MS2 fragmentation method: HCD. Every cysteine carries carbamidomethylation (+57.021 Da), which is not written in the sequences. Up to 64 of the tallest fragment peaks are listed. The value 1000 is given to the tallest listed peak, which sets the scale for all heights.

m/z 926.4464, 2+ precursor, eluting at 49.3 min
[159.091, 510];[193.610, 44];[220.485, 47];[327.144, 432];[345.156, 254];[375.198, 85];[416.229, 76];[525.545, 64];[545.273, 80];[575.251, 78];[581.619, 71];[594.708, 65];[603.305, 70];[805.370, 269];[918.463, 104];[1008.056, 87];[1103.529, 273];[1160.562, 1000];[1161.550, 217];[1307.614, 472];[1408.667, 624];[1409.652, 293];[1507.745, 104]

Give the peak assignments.
159.091 imm W | 327.144 b3-H2O | 345.156 b3 | 375.198 y3 | 545.273 b5 | 603.305 y5 | 805.370 y7 | 918.463 y8 | 1103.529 y10 | 1160.562 y11 | 1307.614 y12 | 1408.667 y13 | 1507.745 y14

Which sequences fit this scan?
GTWVTFGGQISDEVAER
How sure: confident, 99%

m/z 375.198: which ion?
For m/z 375.198, the assignment is y3: the last 3 residues (AER), charge 1+.

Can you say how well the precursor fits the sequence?
Theory gives m/z 926.4472; the error is then -0.9 ppm.